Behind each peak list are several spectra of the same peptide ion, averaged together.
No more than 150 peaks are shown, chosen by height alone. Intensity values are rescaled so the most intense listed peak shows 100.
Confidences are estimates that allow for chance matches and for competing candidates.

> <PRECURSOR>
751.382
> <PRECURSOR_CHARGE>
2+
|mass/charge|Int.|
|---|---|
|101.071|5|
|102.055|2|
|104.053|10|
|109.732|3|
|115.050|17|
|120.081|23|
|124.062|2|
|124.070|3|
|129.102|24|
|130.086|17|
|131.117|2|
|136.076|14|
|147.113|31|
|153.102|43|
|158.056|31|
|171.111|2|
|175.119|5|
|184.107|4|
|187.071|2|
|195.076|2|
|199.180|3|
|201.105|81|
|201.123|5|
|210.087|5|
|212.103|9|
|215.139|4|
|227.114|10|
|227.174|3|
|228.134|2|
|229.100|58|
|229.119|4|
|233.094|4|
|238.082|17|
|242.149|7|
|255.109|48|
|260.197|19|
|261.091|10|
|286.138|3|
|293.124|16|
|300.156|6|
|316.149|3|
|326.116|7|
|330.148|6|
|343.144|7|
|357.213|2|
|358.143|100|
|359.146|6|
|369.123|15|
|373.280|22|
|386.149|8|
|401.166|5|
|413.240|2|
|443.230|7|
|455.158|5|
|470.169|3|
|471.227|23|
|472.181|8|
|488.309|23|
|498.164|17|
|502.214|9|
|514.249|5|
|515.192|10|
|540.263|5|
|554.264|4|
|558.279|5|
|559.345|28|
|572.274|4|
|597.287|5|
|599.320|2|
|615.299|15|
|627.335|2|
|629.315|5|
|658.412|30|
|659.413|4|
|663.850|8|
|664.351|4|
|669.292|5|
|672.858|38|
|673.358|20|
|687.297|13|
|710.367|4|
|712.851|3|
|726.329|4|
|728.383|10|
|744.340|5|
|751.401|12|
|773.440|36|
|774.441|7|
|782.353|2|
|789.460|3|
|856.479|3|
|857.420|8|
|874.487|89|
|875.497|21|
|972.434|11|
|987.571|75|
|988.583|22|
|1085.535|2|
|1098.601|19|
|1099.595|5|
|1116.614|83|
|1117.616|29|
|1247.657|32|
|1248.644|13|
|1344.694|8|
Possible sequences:
- (carb)-NPMELTDVADLLK	0.99
Monoisotopic mass: 1500.7494 Da; Matched intensity: 78%; From protein: Aspartate--tRNA ligase (aspS, P21889); Organism: Escherichia coli
Peak annotations:
- int. PME, 358.143
- y(8), 874.487
- y(10), 1116.614
- int. PM-28, 201.105
- y(9), 987.571
- int. PM, 229.100
- b(2), 255.109
- y(12)^2+, 672.858
- y(7), 773.440
- y(11), 1247.657
- y(1), 147.113
- b(1), 158.056
- y(6), 658.412
- y(10) iso1, 1117.616
- y(5), 559.345
- y(1)-18, 129.102
- int. PMEL, 471.227
- y(4), 488.309
- y(9) iso1, 988.583
- y(3), 373.280
- y(8) iso1, 875.497
- y(12)^2+ iso1, 673.358
- y(2), 260.197
- y(10)-18, 1098.601
- b(2)-17, 238.082
- b(4)-17, 498.164
- y(1)-17, 130.086
- b(3)-17, 369.123
- y(11) iso1, 1248.644
- int. PMELTD, 687.297
- int. ME, 261.091
- a(2), 227.114
- b(4), 515.192
- M immonium, 104.053
- y(12)-18^2+, 663.850
- b(3), 386.149
- y(7) iso1, 774.441
- int. PME iso1, 359.146
- int. ADL, 300.156
- int. DVAD, 401.166
- y(10)-18 iso1, 1099.595
- int. DL-28, 201.123
- int. LT, 215.139
- int. PMELT, 572.274
- int. DL, 229.119
- y(12)-18^2+ iso1, 664.351
- y(6) iso1, 659.413
- int. ME-28, 233.094
- int. LL-28, 199.180
- int. DVA, 286.138
- y(8)-18, 856.479
- int. TDV, 316.149
- int. LL, 227.174
- int. ADLL, 413.240
- E immonium, 102.055
- int. AD, 187.071
- int. VA, 171.111

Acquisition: Organism of origin: Escherichia coli. The spectra were recorded with HCD fragmentation.